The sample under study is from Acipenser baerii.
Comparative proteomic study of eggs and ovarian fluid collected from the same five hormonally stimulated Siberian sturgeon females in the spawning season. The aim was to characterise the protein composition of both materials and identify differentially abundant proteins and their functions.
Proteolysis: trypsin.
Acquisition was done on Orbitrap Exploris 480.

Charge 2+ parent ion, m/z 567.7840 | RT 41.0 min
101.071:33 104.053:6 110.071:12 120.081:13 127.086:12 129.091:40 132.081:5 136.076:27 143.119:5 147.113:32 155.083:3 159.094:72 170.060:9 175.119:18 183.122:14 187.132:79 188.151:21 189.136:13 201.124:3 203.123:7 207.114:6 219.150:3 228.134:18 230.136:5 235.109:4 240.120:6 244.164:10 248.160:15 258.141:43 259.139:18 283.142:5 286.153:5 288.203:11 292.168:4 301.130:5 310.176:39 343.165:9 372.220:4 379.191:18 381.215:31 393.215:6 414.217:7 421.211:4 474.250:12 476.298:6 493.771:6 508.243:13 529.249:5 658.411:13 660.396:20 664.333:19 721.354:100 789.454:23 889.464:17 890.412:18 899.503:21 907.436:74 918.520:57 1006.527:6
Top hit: GAVWGGVEMTK
Confidence in the match: 99%
Alternative assignments: -
Monoisotopic mass: 1133.5539 Da
Mass error: -0.4 ppm
Bond coverage: 6 of 10
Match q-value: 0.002
Source protein: Perilipin (EOD39_15891, A0A444V758)
Precursor neutral mass: 1133.553 Da
What each peak is: y7 (721.354), y8 (907.436), imm(W) (159.094), a2 (101.071), y1 (147.113), y6 (664.333), b3 (228.134), y8-NH3 (890.412), y2 (248.160), y4 (508.243), b4 (414.217), imm(M) (104.053), internal WGG (301.130)